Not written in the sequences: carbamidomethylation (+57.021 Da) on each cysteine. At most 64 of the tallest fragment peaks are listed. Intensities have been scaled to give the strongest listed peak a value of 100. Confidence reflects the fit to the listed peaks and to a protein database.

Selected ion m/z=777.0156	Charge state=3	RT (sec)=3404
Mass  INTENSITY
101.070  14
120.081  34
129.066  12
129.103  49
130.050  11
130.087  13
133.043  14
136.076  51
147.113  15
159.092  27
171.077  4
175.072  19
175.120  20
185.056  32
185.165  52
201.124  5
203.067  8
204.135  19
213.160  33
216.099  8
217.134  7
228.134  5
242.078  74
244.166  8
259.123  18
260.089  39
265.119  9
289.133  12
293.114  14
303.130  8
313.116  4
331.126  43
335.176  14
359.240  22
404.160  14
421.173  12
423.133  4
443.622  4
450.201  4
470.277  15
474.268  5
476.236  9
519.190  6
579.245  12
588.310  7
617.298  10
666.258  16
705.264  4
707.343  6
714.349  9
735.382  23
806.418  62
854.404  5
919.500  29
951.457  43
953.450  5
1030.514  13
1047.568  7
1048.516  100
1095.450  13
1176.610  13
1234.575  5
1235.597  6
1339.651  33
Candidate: DSGAVFDCKDWPPFKEDMGK (prob. 0.99)
Elemental formula: C103H149N25O33S2; Precursor error: +2.5 ppm
Ion assignments:
m/z 101.070: internal GA-CO
m/z 120.081: imm(F)
m/z 129.066: internal GA
m/z 129.103: y1-H2O
m/z 130.087: y1-NH3
m/z 133.043: imm(C(cam))
m/z 147.113: y1
m/z 159.092: imm(W)
m/z 175.072: a2
m/z 185.056: b2-H2O
m/z 203.067: b2
m/z 204.135: y2
m/z 216.099: internal SGA
m/z 228.134: internal GAV
m/z 242.078: b3-H2O
m/z 260.089: b3
m/z 289.133: internal CK
m/z 303.130: a4
m/z 313.116: b4-H2O
m/z 331.126: b4
m/z 335.176: y3
m/z 404.160: internal DCK
m/z 423.133: internal FDC
m/z 450.201: y4
m/z 470.277: internal PPFK
m/z 476.236: y8++
m/z 519.190: internal DCKD
m/z 579.245: y5
m/z 617.298: internal PFKED
m/z 707.343: y6
m/z 714.349: internal PPFKED
m/z 854.404: y7
m/z 951.457: y8
m/z 1030.514: y9-H2O
m/z 1048.516: y9
m/z 1095.450: b10
Probably co-isolated: IVYEQIAFNDAIR, 2+, precursor 776.42. Ions: y1 175.120, b2 213.160, y3 359.240, y4 474.268, y5 588.310, y6 735.382, y7 806.418, y8 919.500, y9 1047.568, y10 1176.610

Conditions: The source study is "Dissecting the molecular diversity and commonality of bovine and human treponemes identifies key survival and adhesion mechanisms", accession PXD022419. The sample: material: cell pellet. Proteolysis was carried out with trypsin. Mass spectrometer: Q Exactive.